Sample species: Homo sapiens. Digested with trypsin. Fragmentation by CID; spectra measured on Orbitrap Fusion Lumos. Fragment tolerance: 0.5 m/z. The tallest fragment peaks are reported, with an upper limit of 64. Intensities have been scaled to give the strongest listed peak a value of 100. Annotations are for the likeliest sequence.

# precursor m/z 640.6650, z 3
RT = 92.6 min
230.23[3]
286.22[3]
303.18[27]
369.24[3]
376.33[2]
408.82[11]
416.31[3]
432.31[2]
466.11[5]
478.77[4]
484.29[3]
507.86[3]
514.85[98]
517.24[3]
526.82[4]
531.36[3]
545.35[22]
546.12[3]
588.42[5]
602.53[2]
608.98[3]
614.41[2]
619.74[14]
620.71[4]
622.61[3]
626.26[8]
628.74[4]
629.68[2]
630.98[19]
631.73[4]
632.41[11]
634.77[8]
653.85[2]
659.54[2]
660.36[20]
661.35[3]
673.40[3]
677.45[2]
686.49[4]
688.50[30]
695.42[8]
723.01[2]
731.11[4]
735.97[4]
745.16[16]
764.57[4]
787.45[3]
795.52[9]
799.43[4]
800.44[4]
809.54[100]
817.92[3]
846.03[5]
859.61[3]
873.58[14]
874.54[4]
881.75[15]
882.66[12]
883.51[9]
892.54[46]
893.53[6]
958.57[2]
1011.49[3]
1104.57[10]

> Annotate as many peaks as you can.
y2-NH3 286.22; y2 303.18; b4++ 408.82; b1 416.31; y3 432.31; b6++ 514.85; a2 517.24; y4 531.36; b2 545.35; b7++ 588.42; y5-H2O 614.41; y10++ 630.98; y5 632.41; prec-H2O+++ 634.77; b3 660.36; b3 13C 661.35; y11++ 688.50; b9++ 695.42; b10++ 745.16; b4-NH3 799.43; b11++ 809.54; b12++ 873.58; y7 892.54; y7 13C 893.53; b6-NH3 1011.49; y9 1104.57

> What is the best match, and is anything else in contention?
#1 [TMT6plex]-WEDRPDFLTVEQR, probability 0.99

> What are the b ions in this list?
b1, b2, b3, b4, b6, b7, b9, b10, b11 and b12.

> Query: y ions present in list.
y2, y3, y4, y5, y7, y9, y10 and y11.

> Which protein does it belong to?
Tyrosine-protein kinase ZAP-70 (ZAP70, P43403), residues 580 to 592.

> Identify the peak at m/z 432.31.
Assignment for m/z 432.31: y3, i.e. the last 3 residues (EQR), charge 1+.